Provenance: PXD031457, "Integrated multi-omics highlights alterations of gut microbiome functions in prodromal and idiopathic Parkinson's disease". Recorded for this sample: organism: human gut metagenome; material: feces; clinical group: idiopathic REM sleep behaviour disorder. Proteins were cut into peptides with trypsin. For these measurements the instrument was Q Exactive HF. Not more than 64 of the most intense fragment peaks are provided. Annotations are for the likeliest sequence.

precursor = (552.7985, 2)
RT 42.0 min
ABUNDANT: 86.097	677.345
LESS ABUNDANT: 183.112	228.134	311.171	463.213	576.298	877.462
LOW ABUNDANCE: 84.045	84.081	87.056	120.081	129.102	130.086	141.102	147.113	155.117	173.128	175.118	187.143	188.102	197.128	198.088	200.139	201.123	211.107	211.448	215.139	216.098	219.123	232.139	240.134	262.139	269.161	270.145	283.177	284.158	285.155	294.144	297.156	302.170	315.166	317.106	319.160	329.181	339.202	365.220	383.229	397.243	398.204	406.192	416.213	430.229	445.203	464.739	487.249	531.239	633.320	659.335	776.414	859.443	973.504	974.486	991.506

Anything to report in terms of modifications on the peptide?
No.

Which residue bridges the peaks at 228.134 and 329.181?
Gap 101.047: threonine (T), residue mass 101.048.

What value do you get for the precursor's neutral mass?
The m/z less the proton mass (1.00728), all multiplied by 2, is 1103.582 Da.

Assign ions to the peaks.
147.113 = y1 +K, 262.139 = y2 +D, 319.160 = y3 +G, 406.192 = y4 +S, 463.213 = y5 +G, 576.298 = y6 +I, 677.345 = y7 +T, 776.414 = y8 +V, 877.462 = y9 +T, 991.506 = y10 +N, 228.134 = b2 +IN, 329.181 = b3 +T, 129.102 = y1-H2O, 130.086 = y1-NH3, 445.203 = y5-H2O, 659.335 = y7-H2O, 859.443 = y9-H2O, 430.229 = y9-H2O 2+, 974.486 = y10-NH3, 487.249 = y10-H2O 2+, 211.107 = b2-NH3, 311.171 = b3-H2O, 200.139 = a2, 173.128 = TV-CO internal, 183.112 = TV-H2O internal, 187.143 = TI-CO internal, 188.102 = NT-CO internal, 197.128 = TI-H2O internal, 198.088 = NT-H2O internal, 201.123 = TV internal, 215.139 = TI internal, 216.098 = NT internal, 284.158 = TVT-H2O internal, 297.156 = NTV-H2O internal, 302.170 = TVT internal, 315.166 = NTV internal, 317.106 = GSGD internal, 416.213 = NTVT internal, 84.081 = immonium K-NH3, 86.097 = immonium L/I, 87.056 = immonium N

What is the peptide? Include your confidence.
INTVTIGSGDK
ID confidence: 0.99

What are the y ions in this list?
y1, y2, y3, y4, y5, y6, y7, y8, y9 and y10.

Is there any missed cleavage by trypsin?
No.

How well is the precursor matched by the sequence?
Calculated m/z: 552.7984; error: +0.2 ppm.